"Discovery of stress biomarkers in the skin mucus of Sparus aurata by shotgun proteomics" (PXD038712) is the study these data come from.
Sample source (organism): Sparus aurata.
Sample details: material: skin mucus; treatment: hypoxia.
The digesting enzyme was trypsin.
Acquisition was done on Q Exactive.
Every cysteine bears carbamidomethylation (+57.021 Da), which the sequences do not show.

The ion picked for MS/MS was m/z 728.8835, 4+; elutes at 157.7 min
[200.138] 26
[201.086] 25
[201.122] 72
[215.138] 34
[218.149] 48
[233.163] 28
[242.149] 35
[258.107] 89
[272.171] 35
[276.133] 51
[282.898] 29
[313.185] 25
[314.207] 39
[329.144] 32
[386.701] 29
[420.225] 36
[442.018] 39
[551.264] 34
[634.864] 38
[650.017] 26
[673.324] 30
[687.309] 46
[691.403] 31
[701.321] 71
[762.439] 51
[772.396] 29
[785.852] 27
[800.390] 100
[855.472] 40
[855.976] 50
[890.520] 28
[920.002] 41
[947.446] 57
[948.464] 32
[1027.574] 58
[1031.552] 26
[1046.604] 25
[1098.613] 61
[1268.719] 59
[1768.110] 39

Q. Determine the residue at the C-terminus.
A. Lysine, i.e. K.

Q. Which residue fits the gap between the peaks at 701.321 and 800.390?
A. Between the peaks lies a gap of 99.069, matching valine (V), for which the residue mass is 99.068.

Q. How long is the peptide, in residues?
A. The peptide has 28 residues.

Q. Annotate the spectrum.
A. y2 = 218.15, y4 = 420.23, y5 = 551.26, y5^2 = 276.13, y8 = 890.52, y9 = 1027.57, y10 = 1098.61, y12 = 1268.72, y12^2 = 634.86, y13^2 = 691.40, y15^2 = 762.44, y17^2 = 855.47, b2 = 201.12, b6 = 701.32, b7 = 800.39, y2-H2O = 200.14, a6 = 673.32, a7 = 772.40, internal EA = 201.09, internal ALG = 242.15, internal AGE = 258.11, internal AALG = 313.19, internal AGEA = 329.14, y17^2+i = 855.98

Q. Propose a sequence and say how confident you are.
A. ISDHTFVFQGAGEAALGIAHLLIMAMAK
Reliability: firm

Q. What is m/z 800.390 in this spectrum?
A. The ion observed at m/z 800.390 is b7. It represents the first 7 residues (ISDHTFV), charge 1+.

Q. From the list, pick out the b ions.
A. b2, b6 and b7.

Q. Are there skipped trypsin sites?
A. None were missed.